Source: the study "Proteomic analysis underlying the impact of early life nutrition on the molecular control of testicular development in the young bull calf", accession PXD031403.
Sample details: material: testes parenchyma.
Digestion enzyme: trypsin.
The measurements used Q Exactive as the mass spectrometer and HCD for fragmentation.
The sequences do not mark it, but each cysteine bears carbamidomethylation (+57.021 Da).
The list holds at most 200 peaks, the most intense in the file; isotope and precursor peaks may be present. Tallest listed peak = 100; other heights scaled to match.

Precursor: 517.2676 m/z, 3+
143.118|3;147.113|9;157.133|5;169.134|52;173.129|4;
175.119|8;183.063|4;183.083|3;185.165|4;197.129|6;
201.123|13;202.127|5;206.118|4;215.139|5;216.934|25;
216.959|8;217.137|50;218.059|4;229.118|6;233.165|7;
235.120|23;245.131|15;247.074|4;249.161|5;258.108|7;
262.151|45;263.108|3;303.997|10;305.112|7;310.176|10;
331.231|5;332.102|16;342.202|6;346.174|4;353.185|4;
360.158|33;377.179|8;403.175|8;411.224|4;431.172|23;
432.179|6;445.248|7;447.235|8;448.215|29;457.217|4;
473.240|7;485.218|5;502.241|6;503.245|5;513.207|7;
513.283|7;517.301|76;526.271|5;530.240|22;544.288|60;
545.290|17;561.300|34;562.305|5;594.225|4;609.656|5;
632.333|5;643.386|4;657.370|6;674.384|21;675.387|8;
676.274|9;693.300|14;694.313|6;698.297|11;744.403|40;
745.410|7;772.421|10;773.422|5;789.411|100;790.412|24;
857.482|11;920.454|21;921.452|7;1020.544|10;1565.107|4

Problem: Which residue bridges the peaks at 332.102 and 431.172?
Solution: A residue mass of 99.068, that of valine (V), matches the observed gap of 99.070.

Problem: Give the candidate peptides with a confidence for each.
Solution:
* CGNVVYISIPHYK (near certain)

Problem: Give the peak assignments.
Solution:
147.113: y1
310.176: y2
447.235: y3
544.288: y4
657.370: y5
744.403: y6
857.482: y7
1020.544: y8
218.059: b2
332.102: b3
431.172: b4
530.240: b5
693.300: b6
513.207: b5-NH3
676.274: b6-NH3
403.175: a4
502.241: a5
432.179: b4 M+1
545.290: y4 M+1
745.410: y6 M+1

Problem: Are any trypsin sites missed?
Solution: Missed cleavages: none.

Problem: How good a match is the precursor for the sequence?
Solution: From the calculated m/z, 517.2659, an error of +3.3 ppm follows.